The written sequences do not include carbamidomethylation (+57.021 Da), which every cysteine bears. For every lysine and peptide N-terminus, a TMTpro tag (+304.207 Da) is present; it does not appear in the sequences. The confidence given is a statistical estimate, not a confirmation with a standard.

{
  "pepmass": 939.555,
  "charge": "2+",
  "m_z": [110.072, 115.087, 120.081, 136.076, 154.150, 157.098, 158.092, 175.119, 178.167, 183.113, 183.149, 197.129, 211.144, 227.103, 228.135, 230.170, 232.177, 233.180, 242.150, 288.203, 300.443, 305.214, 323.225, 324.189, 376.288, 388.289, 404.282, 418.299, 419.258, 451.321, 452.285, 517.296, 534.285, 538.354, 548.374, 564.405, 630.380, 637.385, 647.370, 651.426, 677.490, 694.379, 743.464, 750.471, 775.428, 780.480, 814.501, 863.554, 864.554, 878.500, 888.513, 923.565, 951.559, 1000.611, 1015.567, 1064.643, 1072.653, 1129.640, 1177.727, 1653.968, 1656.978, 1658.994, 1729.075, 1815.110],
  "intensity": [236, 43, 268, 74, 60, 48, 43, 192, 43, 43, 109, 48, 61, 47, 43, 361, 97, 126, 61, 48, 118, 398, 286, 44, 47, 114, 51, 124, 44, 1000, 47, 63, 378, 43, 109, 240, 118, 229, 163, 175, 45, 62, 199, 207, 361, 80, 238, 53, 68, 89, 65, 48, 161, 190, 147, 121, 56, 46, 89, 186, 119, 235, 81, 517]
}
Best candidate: M[Oxidation]ELLAHLLGEK
Probability: 99%
Protein: Glutathione S-transferase kappa 1 (GSTK1, Q9Y2Q3); Order not shown by the fragments: M1-L3, L4-A5, G9-E10
Explained peaks:
  110.072 imm(H)
  305.214 intact tag
  451.321 y1
  517.296 b2-CH4SO
  630.380 b3-CH4SO
  637.385 y3
  694.379 b3
  743.464 b4-CH4SO
  750.471 y4
  814.501 b5-CH4SO
  863.554 y5
  878.500 b5
  951.559 b6-CH4SO
  1000.611 y6
  1015.567 b6
  1064.643 b7-CH4SO
  1177.727 b8-CH4SO

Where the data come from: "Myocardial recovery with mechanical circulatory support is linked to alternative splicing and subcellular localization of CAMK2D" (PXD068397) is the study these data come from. Biological source: Homo sapiens. The protease used was trypsin. Source instrument: Q Exactive HF-X. The peak lists were processed by MaxQuant, which moves fragments of known charge to their 1+ m/z.